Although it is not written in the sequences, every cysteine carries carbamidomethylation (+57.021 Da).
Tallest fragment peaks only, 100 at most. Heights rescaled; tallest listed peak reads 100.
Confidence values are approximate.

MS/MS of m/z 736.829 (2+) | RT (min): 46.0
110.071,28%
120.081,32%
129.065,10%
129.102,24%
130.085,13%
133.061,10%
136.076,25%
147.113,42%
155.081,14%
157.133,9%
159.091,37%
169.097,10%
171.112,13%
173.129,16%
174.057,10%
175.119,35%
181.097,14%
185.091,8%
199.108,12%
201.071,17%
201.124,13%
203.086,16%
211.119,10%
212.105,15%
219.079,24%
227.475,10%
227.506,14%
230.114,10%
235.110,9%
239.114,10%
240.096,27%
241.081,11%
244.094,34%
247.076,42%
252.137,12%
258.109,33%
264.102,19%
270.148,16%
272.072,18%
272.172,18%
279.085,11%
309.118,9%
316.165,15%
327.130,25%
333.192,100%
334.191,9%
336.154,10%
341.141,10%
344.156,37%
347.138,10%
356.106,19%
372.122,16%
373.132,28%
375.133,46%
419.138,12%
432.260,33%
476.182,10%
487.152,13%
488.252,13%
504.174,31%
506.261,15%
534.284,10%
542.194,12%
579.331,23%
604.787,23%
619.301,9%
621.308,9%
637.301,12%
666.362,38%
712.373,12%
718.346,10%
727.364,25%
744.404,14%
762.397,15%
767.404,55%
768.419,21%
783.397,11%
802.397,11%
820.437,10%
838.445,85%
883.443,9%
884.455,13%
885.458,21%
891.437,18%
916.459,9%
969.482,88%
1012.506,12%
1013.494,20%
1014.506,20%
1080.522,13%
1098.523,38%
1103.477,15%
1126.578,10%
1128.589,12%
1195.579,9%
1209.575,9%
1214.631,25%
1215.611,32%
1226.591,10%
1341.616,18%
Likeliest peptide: MDQEMATSFVWK - 0.99
Calculated mass: 1471.6476 Da; Intensity explained: 52%; Bonds covered: 11 of 11; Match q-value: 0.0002; Protein: Carboxylic ester hydrolase (BREH1, F6RL89); Location: 373-384; Neutral mass: 1471.643 Da; Order taken from the database: none
Ion assignments:
333.192,y2
969.482,y8
838.445,y7
767.404,y6
375.133,b3
247.076,b2
147.113,y1
1098.523,y9
666.362,y5
159.091,immonium W
244.094,int. DQ
432.260,y3
258.109,int. QE
120.081,immonium F
504.174,b4
373.132,int. DQE
240.096,int. QE-H2O
129.102,y1-H2O
219.079,a2
579.331,y4
604.787,y10-H2O 2+
1341.616,y11
203.086,int. MA
316.165,y2-NH3
1080.522,y9-H2O
487.152,b4-NH3
130.085,y1-NH3
336.154,int. TSF
1226.591,y10
230.114,int. QE-CO
347.138,a3
820.437,y7-H2O
476.182,a4
1209.575,y10-NH3
235.110,int. SF

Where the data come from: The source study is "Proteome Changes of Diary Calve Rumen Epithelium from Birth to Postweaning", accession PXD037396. Taxon: Bos taurus. Recorded for this sample: strain: Holstein; material: rumen epithelium. Peptides were produced with trypsin as the protease. Fragmentation: HCD; instrument: Q Exactive HF.